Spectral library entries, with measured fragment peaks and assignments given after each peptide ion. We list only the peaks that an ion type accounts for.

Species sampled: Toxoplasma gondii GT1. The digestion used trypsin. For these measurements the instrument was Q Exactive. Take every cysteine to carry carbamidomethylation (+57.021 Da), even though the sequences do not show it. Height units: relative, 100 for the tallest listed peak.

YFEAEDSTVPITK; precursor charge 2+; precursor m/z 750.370
[
(458.30 100) y_4
(283.14 84) a_2
(136.08 52) Imm-Y
(311.14 31) b_2
(120.08 26) Imm-F
(1060.55 21) y_10
(248.16 21) y_2
(1189.60 19) y_11
(860.48 17) y_8
(989.51 13) y_9
(745.45 13) y_7
(129.10 12) y_1-H2O
(440.18 10) b_3
(277.12 10) internal-FE
(312.19 7) internal-PIT
(557.37 7) y_5
(183.15 6) internal-PI-CO
(147.11 5) y_1
(348.16 5) internal-FEA
(201.09 5) internal-EA
(658.42 5) y_6
(1171.58 5) y_11-H2O
(211.14 5) internal-PI
(511.22 5) b_4
(230.15 4) y_2-H2O
(249.12 3) internal-FE-CO
(130.09 3) y_1-NH3
(173.09 3) internal-EA-CO
(440.29 3) y_4-H2O
(183.08 3) internal-EA-H2O
(361.24 3) y_3
(330.13 2) internal-EAE
]
Assignment confidence: secure, 99%

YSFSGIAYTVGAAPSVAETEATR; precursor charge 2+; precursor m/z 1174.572
[
(1259.62 100) y_13
(1060.52 79) y_10
(1459.73 53) y_15
(1131.56 44) y_11
(1358.69 38) y_14
(1693.84 35) y_17
(1622.80 32) y_16
(1202.60 22) y_12
(777.37 10) y_7
(708.33 9) b_7-H2O
(726.35 8) b_7
(577.29 8) y_5
(637.30 7) b_6-H2O
(347.20 7) y_3
(627.31 6) a_6
(175.12 6) y_1
(706.33 5) y_6
(1806.92 4) y_18
(655.30 4) b_6
(972.44 4) b_9-H2O
(235.11 4) internal-SF
(258.14 4) internal-SGI
(476.25 4) y_4
(963.47 4) y_9
(698.35 4) a_7
(329.18 4) internal-SGIA
(524.21 3) b_5-H2O
(1071.51 3) b_10-H2O
(1043.51 3) y_10-NH3
(871.40 3) b_8-H2O
(542.22 3) b_5
(380.16 3) b_3-H2O
(1089.53 3) b_10
(1241.61 3) y_13-H2O
(1604.79 3) y_16-H2O
(207.11 3) internal-SF-CO
]
Assignment confidence: secure, 99%

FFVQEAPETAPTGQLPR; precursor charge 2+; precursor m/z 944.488
[
(1166.62 100) y_11
(1237.65 28) y_12
(768.44 23) y_7
(295.14 19) b_2
(1366.69 13) y_13
(267.15 13) a_2
(839.48 9) y_8
(329.15 9) internal-QEA
(940.52 9) y_9
(228.13 8) internal-VQ
(258.11 6) internal-QE
(272.17 5) y_2
(394.21 5) b_3
(357.18 5) internal-VQE
(1494.76 4) y_14
(1069.56 4) y_10
(175.12 3) y_1
(583.81 3) y_11^2+
(651.31 3) b_5
(428.22 3) internal-VQEA
(1149.61 3) y_11-H2O isotope
(375.20 3) internal-FVQ
(311.14 3) internal-QEA-H2O
(522.27 3) b_4
(722.35 3) b_6
(385.26 2) y_3
(570.33 2) y_5
(738.87 2) y_14-H2O^2+
(1477.73 2) y_14-NH3
(1148.61 2) y_11-H2O
(504.25 2) internal-FVQE
(1348.69 2) y_13-H2O
]
Assignment confidence: secure, 99%